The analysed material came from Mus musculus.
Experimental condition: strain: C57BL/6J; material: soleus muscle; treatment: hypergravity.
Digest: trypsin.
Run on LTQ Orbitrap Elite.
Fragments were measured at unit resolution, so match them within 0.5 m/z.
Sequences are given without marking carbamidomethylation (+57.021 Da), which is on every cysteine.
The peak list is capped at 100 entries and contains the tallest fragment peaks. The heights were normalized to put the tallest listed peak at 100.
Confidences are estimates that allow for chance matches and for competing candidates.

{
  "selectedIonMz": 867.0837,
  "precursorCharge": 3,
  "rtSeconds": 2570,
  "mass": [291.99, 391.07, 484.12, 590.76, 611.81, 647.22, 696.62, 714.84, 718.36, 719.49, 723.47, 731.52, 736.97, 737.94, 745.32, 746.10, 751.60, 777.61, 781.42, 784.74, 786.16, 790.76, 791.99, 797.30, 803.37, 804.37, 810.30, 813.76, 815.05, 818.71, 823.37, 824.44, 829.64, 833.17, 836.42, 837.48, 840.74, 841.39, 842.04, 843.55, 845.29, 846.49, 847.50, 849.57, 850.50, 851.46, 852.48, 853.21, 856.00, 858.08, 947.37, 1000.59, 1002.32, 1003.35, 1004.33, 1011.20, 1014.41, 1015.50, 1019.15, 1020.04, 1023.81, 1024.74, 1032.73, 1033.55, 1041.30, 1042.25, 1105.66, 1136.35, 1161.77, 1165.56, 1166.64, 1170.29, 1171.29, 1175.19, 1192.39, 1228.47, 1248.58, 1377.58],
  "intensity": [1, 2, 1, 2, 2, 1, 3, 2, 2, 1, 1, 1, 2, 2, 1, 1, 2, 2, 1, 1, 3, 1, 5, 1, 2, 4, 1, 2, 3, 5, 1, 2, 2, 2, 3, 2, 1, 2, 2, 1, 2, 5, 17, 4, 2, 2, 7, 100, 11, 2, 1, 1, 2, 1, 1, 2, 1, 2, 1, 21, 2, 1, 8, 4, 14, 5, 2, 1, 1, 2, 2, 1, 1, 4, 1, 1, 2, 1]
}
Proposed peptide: LNYKPQEEYPDLSK[Carbamyl]HNNHMAK
Assignment confidence: 0.35
Could also be: -
Measured neutral mass: 2598.229 Da
Peaks accounted for: [(391.07, "b3"), (1041.30, "y17^2")]